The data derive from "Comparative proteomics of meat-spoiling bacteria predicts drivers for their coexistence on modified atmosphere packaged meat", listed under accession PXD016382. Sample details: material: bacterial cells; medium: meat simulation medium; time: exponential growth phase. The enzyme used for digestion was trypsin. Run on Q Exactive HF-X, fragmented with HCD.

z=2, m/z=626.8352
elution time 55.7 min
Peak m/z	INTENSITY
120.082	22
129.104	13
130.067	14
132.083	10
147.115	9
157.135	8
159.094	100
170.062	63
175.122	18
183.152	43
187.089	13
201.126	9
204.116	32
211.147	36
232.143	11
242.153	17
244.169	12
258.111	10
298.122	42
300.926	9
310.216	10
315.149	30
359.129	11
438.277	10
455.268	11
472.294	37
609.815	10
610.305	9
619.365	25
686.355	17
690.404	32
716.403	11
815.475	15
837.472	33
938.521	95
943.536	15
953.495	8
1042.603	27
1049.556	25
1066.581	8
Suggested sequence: WQTFAFPTVR (prob. 99%)
PTMs: none
Molecular formula: C61H85N15O14
Error: +12.6 ppm
Intensity explained: 52%
Backbone bonds with an ion: 7 of 9
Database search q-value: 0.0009
Measured neutral mass: 1251.656 Da
Order not shown by the fragments: P7-V9
Peak assignments:
m/z 120.082: imm F
m/z 159.094: imm W
m/z 175.122: y1
m/z 201.126: TV internal
m/z 298.122: b2-NH3
m/z 315.149: b2
m/z 455.268: y4-NH3
m/z 472.294: y4
m/z 619.365: y5
m/z 690.404: y6
m/z 837.472: y7
m/z 938.521: y8
m/z 1049.556: y9-NH3
m/z 1066.581: y9